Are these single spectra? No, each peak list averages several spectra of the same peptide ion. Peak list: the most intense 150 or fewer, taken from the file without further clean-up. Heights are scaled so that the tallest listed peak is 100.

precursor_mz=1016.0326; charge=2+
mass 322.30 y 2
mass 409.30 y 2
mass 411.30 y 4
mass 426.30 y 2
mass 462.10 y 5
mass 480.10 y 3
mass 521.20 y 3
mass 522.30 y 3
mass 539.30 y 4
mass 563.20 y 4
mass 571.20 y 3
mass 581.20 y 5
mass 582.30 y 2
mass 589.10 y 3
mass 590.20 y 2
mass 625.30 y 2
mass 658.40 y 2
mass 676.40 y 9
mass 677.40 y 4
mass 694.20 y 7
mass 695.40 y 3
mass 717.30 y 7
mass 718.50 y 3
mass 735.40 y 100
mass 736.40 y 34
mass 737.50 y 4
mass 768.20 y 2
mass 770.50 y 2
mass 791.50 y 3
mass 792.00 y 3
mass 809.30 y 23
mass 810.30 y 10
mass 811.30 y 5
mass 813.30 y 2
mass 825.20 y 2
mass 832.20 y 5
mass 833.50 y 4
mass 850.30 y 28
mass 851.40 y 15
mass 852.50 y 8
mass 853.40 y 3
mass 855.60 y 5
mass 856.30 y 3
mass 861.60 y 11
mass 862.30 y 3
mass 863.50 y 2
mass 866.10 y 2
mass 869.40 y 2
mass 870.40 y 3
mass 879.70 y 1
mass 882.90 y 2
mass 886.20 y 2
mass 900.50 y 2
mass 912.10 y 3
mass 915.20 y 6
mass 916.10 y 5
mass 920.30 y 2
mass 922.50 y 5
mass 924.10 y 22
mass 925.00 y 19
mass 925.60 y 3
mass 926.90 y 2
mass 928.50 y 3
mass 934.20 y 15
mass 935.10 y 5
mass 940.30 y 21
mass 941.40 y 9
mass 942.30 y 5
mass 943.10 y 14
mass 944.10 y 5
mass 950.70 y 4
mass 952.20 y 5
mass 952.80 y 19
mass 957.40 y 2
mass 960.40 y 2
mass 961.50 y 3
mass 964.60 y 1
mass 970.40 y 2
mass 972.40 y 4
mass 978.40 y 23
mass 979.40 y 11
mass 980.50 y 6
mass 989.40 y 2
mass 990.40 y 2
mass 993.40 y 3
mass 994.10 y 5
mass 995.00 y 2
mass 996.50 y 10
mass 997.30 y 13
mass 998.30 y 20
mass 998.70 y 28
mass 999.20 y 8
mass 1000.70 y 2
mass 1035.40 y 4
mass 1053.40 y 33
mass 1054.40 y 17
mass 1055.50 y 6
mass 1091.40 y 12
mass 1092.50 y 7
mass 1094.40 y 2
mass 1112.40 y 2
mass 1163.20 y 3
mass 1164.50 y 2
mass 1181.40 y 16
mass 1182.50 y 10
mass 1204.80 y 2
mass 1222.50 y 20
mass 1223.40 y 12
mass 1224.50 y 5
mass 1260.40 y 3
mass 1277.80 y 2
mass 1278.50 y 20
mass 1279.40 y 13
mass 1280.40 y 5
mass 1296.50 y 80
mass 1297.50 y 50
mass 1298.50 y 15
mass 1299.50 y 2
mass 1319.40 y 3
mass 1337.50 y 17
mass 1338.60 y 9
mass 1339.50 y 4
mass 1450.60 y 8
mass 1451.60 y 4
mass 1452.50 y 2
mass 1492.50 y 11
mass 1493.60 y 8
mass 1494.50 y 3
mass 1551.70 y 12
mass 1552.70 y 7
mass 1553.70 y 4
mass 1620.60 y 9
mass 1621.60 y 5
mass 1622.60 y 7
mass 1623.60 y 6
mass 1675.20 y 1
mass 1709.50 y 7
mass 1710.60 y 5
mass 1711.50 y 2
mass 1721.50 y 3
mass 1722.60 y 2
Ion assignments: y4 (539.30), y6 +PV (735.40), y7 +D (850.30), y8 +K (978.40), y9 +L (1091.40), y10 +M (1222.50), y11 +D (1337.50), y12 +L (1450.60), y13 +T (1551.70), y16 2+ +HSA (924.10), b5 (480.10), b6 +T (581.20), b7 +L (694.20), b8 +D (809.30), b9 +M (940.30), b10 +L (1053.40), b11 +K (1181.40), b12 +D (1296.50), b15 +PVQ (1620.60), b16 2+ +T (861.60), b17 2+ +Y (943.10), y4-H2O (521.20), y6-H2O (717.30), y8-H2O (960.40), b5-H2O (462.10), b6-H2O (563.20), b10-H2O (1035.40), b11-NH3 (1164.50), b12-H2O (1278.50), b6 isotope (582.30), y6 isotope (736.40), b8 isotope (810.30), y7 isotope (851.40), b9 isotope (941.40), y8 isotope (979.40), b10 isotope (1054.40), y9 isotope (1092.50), b11 isotope (1182.50), y10 isotope (1223.40), b12-H2O isotope (1279.40), b12 isotope (1297.50), y11 isotope (1338.60), y12 isotope (1451.60), y13 isotope (1552.70), b15 isotope (1621.60)
Candidate: AIHSATLDMLKDPVQTYK (confident)
Modifications: none
Chemical formula: C90H147N23O28S
Bonds covered: 13 of 17
From protein: 4-amino-5-hydroxymethyl-2-methylpyrimidine phosphate synthase (nmt1, P36597)
Protein's organism: Schizosaccharomyces pombe

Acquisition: The material is from Schizosaccharomyces pombe. Fragmentation used: CID. Fragment m/z values are accurate only to about 0.5.